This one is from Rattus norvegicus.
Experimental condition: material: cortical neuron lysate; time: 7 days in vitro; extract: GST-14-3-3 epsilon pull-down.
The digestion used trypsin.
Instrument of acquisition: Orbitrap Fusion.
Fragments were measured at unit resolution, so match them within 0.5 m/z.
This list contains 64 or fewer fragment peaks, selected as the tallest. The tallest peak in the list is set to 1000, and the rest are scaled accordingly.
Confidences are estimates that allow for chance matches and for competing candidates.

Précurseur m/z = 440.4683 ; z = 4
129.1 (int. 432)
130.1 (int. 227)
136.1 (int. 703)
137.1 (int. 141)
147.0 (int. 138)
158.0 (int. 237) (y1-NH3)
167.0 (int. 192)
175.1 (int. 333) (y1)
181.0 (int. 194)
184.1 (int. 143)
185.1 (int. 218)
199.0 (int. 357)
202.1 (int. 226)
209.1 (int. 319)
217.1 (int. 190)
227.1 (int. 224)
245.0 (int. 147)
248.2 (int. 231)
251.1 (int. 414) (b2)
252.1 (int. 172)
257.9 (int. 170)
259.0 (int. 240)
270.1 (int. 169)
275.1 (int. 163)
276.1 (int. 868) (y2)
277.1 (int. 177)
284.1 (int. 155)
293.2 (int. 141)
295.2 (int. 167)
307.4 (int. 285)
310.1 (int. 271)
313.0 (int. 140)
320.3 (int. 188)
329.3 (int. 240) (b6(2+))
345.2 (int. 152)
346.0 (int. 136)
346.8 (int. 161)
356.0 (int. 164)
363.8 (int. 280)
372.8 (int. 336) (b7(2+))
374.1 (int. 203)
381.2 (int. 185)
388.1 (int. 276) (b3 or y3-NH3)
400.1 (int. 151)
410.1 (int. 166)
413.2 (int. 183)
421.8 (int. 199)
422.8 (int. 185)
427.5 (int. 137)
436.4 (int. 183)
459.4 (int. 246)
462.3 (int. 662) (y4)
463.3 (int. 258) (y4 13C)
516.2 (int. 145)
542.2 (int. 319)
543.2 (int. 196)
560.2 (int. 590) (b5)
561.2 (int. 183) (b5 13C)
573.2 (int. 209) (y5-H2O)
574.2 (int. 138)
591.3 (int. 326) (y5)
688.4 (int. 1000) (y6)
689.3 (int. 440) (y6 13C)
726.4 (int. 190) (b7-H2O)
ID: IHHATPSQAQPEGETR (prob. 0.99)
Modified residues: none; Monoisotopic mass: 1757.8445 Da; Precursor mass error: -0.2 ppm; Neutral mass: 1757.844 Da; Order not fixed by the main ion series: I1-H2, H3-T5, Q8-Q10, G13-E14